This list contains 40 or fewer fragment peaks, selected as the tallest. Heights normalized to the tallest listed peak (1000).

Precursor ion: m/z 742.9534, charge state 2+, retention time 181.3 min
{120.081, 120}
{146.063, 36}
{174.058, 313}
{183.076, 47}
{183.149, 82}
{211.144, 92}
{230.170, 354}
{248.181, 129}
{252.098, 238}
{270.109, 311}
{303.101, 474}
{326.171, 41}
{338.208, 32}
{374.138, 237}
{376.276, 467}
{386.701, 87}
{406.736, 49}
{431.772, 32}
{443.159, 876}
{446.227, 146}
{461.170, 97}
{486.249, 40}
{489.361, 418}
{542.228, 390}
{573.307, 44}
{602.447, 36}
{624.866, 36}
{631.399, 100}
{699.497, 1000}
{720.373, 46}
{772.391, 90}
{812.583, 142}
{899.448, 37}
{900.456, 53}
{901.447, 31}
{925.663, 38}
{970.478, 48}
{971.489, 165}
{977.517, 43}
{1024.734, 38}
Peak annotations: 146.063 (a1) | 174.058 (b1) | 183.149 (int(LP-CO)) | 211.144 (int(LP)) | 230.170 (tag ion) | 303.101 (b2) | 374.138 (b3) | 376.276 (y1) | 443.159 (b4-H2O) | 461.170 (b4) | 489.361 (y2) | 542.228 (b5-H2O) | 602.447 (y3) | 699.497 (y4) | 812.583 (y5) | 925.663 (y6) | 1024.734 (y7)
Peptide: [+42.0106]-MEASVILPILK[+229.1629] (very high)
Modified residues: acetylation on the N-terminus and a TMT 6/10/11-plex tag on K11; Mass error: +2.4 ppm; Intensity explained: 72%; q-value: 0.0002; Protein match: SEC14 domain and spectrin repeat-containing protein 1 (SESTD1, Q86VW0); Residues: 1-11; Neutral mass: 1483.892 Da

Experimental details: Sample: Homo sapiens. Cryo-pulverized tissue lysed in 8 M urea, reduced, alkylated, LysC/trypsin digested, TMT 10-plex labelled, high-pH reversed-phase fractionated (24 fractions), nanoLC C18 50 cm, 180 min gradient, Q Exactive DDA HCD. Recorded for this sample: material: lung tissue; clinical group: never-smoker lung adenocarcinoma without EGFR or ALK alteration; extract: tryptic peptides, high-pH reversed-phase fraction, global proteome; fraction: 10. The protease used was trypsin. Fragment spectra were generated by HCD and measured on Q Exactive.